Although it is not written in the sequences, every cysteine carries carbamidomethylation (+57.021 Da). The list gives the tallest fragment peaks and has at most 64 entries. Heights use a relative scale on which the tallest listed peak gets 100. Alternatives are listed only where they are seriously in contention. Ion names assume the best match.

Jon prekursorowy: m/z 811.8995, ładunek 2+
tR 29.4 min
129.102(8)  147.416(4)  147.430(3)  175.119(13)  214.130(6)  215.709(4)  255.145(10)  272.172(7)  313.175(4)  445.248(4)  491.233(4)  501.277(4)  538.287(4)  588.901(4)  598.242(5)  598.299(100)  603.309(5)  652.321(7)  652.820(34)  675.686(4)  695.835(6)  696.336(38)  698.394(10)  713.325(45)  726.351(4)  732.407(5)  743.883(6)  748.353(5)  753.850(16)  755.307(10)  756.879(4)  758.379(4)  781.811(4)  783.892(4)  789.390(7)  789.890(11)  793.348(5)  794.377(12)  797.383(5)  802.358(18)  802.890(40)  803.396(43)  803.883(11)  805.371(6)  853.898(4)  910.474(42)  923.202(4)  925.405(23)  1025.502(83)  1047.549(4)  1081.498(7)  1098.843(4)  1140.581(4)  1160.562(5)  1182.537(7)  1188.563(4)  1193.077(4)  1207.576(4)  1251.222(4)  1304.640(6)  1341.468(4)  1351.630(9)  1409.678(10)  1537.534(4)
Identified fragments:
175.119	y1 +R
272.172	y2 +P
598.299	y4 +YY
713.325	y5 +D
925.405	y7 +PD
1081.498	y9 +GV
1182.537	y10 +T
1409.678	y12 +NL
214.130	b2 +GR
698.394	b7
910.474	b9 +PD
1025.502	b10 +D
1188.563	b11 +Y
1351.630	b12 +Y
255.145	y2-NH3
696.336	y12-H2O^2
1160.562	a11
802.890	prec-H2O^2
803.396	prec-H2O^2+i
First choice: GRNLTGVPDDYYPR
Estimated probability: 99%
Could also be: none
Chemical formula: C71H107N21O23; Precursor mass error: -0.3 ppm; Neutral mass: 1621.784 Da

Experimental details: Sample conditions: run type: standard. Fragmented by HCD. Origin: chemical peptide synthesis.